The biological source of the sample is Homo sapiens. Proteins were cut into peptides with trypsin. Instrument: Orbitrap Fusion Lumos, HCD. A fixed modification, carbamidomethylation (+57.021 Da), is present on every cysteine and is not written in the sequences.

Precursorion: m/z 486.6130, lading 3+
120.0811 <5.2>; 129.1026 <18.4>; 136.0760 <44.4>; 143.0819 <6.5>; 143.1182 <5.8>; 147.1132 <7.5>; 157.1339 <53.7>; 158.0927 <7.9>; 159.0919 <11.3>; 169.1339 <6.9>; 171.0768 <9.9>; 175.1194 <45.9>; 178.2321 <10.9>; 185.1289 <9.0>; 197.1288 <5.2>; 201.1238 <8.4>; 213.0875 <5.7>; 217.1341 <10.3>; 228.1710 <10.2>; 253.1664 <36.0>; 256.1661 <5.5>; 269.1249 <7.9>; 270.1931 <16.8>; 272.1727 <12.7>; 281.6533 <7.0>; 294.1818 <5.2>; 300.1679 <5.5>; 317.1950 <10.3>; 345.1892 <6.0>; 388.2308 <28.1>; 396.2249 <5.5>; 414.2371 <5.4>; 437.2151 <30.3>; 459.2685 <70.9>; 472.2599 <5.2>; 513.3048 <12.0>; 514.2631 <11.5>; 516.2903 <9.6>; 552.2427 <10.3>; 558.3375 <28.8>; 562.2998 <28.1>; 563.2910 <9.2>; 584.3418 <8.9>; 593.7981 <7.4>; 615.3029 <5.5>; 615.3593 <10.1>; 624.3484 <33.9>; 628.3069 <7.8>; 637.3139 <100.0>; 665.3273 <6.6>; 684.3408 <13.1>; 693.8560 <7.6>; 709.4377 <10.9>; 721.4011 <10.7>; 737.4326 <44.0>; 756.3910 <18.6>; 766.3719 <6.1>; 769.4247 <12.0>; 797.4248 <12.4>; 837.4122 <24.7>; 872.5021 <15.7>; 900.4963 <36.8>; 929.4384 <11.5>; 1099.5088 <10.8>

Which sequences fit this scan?
RPQLELYVAAAAR [0.99]

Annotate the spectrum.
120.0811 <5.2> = none; 129.1026 <18.4> = none; 136.0760 <44.4> = Y immonium; 143.0819 <6.5> = none; 143.1182 <5.8> = none; 147.1132 <7.5> = none; 157.1339 <53.7> = none; 158.0927 <7.9> = y1-NH3; 159.0919 <11.3> = none; 169.1339 <6.9> = none; 171.0768 <9.9> = none; 175.1194 <45.9> = y1; 178.2321 <10.9> = none; 185.1289 <9.0> = none; 197.1288 <5.2> = none; 201.1238 <8.4> = none; 213.0875 <5.7> = none; 217.1341 <10.3> = none; 228.1710 <10.2> = none; 253.1664 <36.0> = none; 256.1661 <5.5> = none; 269.1249 <7.9> = none; 270.1931 <16.8> = none; 272.1727 <12.7> = none; 281.6533 <7.0> = none; 294.1818 <5.2> = none; 300.1679 <5.5> = y3-NH3; 317.1950 <10.3> = y3; 345.1892 <6.0> = none; 388.2308 <28.1> = y4; 396.2249 <5.5> = none; 414.2371 <5.4> = none; 437.2151 <30.3> = none; 459.2685 <70.9> = y5; 472.2599 <5.2> = none; 513.3048 <12.0> = none; 514.2631 <11.5> = none; 516.2903 <9.6> = none; 552.2427 <10.3> = none; 558.3375 <28.8> = y6; 562.2998 <28.1> = none; 563.2910 <9.2> = none; 584.3418 <8.9> = none; 593.7981 <7.4> = none; 615.3029 <5.5> = none; 615.3593 <10.1> = none; 624.3484 <33.9> = b5; 628.3069 <7.8> = none; 637.3139 <100.0> = none; 665.3273 <6.6> = none; 684.3408 <13.1> = none; 693.8560 <7.6> = none; 709.4377 <10.9> = a6; 721.4011 <10.7> = y7; 737.4326 <44.0> = b6; 756.3910 <18.6> = none; 766.3719 <6.1> = none; 769.4247 <12.0> = none; 797.4248 <12.4> = none; 837.4122 <24.7> = none; 872.5021 <15.7> = a7; 900.4963 <36.8> = b7; 929.4384 <11.5> = none; 1099.5088 <10.8> = none

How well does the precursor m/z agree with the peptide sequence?
Taking 486.6123 as the calculated m/z, the error equals +1.5 ppm.